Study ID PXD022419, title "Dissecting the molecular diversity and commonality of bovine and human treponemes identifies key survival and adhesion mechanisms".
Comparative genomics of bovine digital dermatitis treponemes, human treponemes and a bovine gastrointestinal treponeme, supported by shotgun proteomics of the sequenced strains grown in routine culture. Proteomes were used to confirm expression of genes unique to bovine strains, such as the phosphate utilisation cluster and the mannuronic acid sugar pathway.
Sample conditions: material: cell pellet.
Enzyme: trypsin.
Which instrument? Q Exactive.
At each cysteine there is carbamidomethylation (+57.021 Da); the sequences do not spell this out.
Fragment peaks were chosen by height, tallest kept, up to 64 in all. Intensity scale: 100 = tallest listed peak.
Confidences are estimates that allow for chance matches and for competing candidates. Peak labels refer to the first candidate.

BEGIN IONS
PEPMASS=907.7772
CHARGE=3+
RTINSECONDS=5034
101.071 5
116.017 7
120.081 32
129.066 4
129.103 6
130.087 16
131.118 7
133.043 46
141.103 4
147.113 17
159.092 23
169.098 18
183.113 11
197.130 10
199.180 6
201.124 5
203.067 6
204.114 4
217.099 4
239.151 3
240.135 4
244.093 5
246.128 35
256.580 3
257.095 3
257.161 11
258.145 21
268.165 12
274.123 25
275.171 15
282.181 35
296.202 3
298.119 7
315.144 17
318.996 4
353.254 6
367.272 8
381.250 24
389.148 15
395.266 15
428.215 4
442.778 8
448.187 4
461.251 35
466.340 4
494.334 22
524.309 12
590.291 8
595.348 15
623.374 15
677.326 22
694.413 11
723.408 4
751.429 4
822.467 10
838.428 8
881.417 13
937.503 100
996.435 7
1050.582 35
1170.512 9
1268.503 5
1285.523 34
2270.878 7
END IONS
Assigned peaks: [(147.113, "y1"), (275.171, "y2"), (461.251, "y3"), (590.291, "y4"), (677.326, "y5"), (881.417, "y7"), (996.435, "y8"), (1170.512, "y10"), (1285.523, "y11"), (197.130, "b2"), (268.165, "b3"), (381.250, "b4"), (494.334, "b5"), (623.374, "b6"), (694.413, "b7"), (751.429, "b8"), (822.467, "b9"), (937.503, "b10"), (1050.582, "b11"), (129.103, "y1-18"), (130.087, "y1-17"), (257.161, "y2-18"), (258.145, "y2-17"), (1268.503, "y11-17"), (353.254, "a4"), (466.340, "a5"), (129.066, "int AG"), (141.103, "int PA-28"), (169.098, "int PA"), (203.067, "int DS"), (244.093, "int GAD"), (246.128, "int LC-28"), (274.123, "int LC"), (282.181, "int PAL"), (315.144, "int WQ"), (389.148, "int CID"), (395.266, "int PALI"), (524.309, "int PALIE"), (595.348, "int PALIEA"), (101.071, "Q immonium"), (120.081, "F immonium"), (133.043, "C(cam) immonium"), (159.092, "W immonium")]
Best candidate: VPALIEAGADILCIDSSDGFSEWQK
Assignment confidence: 0.99
Runners-up: none
Mods: only the fixed ones
Precursor mass error: +3.5 ppm
Explained intensity: 87%
Bond coverage: 19 of 24
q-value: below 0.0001
Source protein: IMP dehydrogenase (FUT82_03890, A0A0B7H1R5)
Residues whose order the peaks leave open: V1-P2, L12-I14, G19-F20